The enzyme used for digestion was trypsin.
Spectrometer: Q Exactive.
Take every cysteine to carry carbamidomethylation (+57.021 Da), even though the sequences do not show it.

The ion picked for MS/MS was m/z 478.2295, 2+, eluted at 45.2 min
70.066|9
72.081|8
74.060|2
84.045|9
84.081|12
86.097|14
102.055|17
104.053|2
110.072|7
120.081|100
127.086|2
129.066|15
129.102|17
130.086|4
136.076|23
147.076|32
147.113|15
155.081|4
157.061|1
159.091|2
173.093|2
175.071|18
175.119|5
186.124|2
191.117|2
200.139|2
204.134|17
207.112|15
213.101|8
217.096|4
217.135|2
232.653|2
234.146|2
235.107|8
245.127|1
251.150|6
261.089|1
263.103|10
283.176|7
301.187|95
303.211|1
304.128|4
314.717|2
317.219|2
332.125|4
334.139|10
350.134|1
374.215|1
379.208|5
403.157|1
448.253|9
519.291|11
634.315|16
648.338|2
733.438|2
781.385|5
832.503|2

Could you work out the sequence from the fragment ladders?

A precursor at m/z 478.2295 with charge 2+ means a neutral mass of 954.444 Da.

y series read C-terminus first; origin at water plus a proton (19.018):
y1 147.113: +128.095 = K
y2 204.134: +57.021 = G
y3 301.187: +97.053 = P
y4 448.253: +147.066 = F
y5 519.291: +71.038 = A
y6 634.315: +115.024 = D
y7 781.385: +147.070 = F
End of the y ladder to MH+: 174.07 = perhaps S + S

That gives [174.07]FDAFPGK; these steps do not settle the rest.

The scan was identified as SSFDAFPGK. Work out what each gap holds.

174.07 Da is SS, whose residues add up to 174.064.
The whole peptide comes to 954.445 Da, against 954.444 measured.

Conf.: confident, 99%
Annotation: immonium P (70.066), immonium K-NH3 (84.081), immonium F (120.081), internal PG-CO (127.086), y1-H2O (129.102), y1-NH3 (130.086), a2 (147.076), y1 (147.113), internal PG (155.081), b2-H2O (157.061), b2 (175.071), y2-H2O (186.124), y2 (204.134), internal SF-CO (207.112), internal SF-H2O (217.096), internal FP-CO (217.135), internal SF (235.107), internal FP (245.127), internal FD (263.103), y3-H2O (283.176), y3 (301.187), b3-H2O (304.128), internal SFD-H2O (332.125), internal FDA (334.139), internal SFD (350.134), y4 (448.253), y5 (519.291), y6 (634.315), y7 (781.385)